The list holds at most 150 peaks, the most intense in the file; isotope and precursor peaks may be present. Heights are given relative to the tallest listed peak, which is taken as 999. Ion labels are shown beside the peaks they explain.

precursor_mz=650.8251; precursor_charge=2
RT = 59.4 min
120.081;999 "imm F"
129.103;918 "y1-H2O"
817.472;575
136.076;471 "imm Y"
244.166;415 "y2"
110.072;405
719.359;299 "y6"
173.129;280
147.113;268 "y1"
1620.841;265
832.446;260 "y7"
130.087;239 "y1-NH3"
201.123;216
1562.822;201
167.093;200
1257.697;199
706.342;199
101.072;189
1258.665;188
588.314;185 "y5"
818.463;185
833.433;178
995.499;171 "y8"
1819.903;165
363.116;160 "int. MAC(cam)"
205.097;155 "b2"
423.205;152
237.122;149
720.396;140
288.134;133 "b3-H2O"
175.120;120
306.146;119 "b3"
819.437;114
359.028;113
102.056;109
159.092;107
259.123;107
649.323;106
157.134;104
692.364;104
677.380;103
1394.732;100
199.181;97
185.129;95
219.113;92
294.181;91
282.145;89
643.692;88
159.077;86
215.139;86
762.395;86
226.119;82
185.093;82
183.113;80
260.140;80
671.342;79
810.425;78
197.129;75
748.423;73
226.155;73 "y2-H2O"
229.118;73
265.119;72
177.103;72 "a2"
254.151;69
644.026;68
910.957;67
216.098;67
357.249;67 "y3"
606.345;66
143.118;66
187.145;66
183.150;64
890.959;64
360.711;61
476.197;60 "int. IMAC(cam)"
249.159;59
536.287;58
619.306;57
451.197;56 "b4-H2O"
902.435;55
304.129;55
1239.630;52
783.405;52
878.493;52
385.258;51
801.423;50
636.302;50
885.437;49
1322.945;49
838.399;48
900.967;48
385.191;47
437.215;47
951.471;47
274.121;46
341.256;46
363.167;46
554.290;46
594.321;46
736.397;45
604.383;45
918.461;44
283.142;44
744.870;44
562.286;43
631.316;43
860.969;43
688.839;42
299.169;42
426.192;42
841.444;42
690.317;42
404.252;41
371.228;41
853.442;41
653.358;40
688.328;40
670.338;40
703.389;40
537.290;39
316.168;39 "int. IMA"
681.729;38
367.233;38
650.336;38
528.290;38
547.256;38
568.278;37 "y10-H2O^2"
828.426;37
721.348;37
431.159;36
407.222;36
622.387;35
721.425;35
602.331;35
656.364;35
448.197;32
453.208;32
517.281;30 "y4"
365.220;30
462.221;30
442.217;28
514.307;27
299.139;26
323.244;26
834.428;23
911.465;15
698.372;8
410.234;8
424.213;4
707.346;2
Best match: FGTYIMAC(cam)LPK - 99%
Formula: C60H93N13O15S2 | Theoretical neutral mass: 1299.6356 Da | Precursor error: +0.1 ppm | Share of listed intensity explained: 34% | Bonds covered: 9 of 10 | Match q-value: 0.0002 | Precursor neutral mass: 1299.636 Da

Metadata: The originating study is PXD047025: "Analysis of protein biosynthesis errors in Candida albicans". Organism of origin: Candida albicans. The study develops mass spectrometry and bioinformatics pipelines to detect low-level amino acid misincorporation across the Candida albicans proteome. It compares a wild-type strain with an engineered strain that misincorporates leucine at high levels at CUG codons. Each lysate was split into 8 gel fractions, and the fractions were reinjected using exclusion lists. The sample: strain: T0; genotype: wild type; material: cells; medium: YPD; time: exponential phase (OD 1.0-1.5). For digestion, trypsin was used. The measurements were made on Q Exactive.